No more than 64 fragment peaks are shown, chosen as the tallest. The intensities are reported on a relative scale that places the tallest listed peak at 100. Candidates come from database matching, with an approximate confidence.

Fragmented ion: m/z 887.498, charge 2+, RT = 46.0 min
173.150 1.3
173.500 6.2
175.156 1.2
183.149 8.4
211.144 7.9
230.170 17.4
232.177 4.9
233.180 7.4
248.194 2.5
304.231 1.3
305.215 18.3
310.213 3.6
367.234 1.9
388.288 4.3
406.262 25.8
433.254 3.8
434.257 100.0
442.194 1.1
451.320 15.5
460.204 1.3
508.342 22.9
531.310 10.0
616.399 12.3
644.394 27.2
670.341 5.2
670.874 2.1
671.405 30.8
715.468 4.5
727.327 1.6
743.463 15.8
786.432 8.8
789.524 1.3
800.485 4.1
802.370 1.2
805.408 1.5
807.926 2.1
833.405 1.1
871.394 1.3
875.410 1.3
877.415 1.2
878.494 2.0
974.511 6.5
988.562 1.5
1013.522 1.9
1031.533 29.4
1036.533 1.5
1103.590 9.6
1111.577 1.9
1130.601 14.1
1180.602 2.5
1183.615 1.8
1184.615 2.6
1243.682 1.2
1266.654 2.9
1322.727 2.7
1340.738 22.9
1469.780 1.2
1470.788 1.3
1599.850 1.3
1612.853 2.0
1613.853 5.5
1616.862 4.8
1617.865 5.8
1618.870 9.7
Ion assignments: 451.32 (y1+ +K[+304.2071]), 508.34 (y2+ +G), 671.41 (y3+ +Y), 786.43 (y4+ +D), 974.51 (y6+ +ST), 1031.53 (y7+ +G), 1130.60 (y8+ +V), 1243.68 (y9+ +I), 1340.74 (y10+ +P), 670.87 (y10++), 434.26 (b1+ +[+304.2071]-E), 531.31 (b2+ +P), 644.39 (b3+ +I), 743.46 (b4+ +V), 800.49 (b5+ +G), 988.56 (b7+ +ST), 1103.59 (b8+ +D), 1266.65 (b9+ +Y), 1013.52 (y7-H2O+), 1322.73 (y10-H2O+), 406.26 (a1+), 616.40 (a3+), 715.47 (a4+), 878.49 (precursor-H2O++), 183.15 (int PI-CO), 211.14 (int PI), 310.21 (int PIV), 367.23 (int PIVG), 305.22 (cleaved tag)
Rank 1: [+304.2071]-EPIVGSTDYGK[+304.2071] [0.99]
Modified residues: a TMTpro tag on the N-terminus and a TMTpro tag on K11
Bonds covered: 9 of 10
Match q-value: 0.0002
Measured neutral mass: 1772.981 Da
Order taken from the database: S6-T7

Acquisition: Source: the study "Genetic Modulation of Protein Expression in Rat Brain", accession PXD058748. Sample origin: Rattus norvegicus. Conditions of this sample: material: whole brain. Digest: trypsin. The spectra come from Orbitrap Fusion, and fragmentation was by HCD.